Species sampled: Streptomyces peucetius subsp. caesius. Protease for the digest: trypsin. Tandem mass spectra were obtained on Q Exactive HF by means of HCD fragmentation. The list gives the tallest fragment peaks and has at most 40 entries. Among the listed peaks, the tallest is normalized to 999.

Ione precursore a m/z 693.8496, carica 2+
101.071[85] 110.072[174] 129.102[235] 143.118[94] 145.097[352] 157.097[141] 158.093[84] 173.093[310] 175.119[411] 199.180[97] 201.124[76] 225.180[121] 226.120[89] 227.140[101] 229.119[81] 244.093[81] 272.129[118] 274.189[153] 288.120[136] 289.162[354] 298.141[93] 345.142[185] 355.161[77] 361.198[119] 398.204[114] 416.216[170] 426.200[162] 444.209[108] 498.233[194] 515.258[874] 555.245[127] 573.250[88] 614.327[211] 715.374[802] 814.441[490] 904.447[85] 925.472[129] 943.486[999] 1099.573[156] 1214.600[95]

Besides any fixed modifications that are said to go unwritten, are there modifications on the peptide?
Negative.

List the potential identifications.
TADGVEVTVPENR
Confidence in the match: 0.99

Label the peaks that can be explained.
129.102,int(GV-CO)
145.097,a2
157.097,int(GV)
158.093,y1-NH3
173.093,b2
175.119,y1
201.124,int(VT)
229.119,int(VE)
244.093,int(EN)
288.120,b3
289.162,y2
345.142,b4
416.216,a5
426.200,b5-H2O
444.209,b5
498.233,y4-NH3
515.258,y4
555.245,b6-H2O
573.250,b6
614.327,y5
715.374,y6
814.441,y7
925.472,y8-H2O
943.486,y8
1099.573,y10
1214.600,y11

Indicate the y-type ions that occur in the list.
y1, y2, y4, y5, y6, y7, y8, y10 and y11.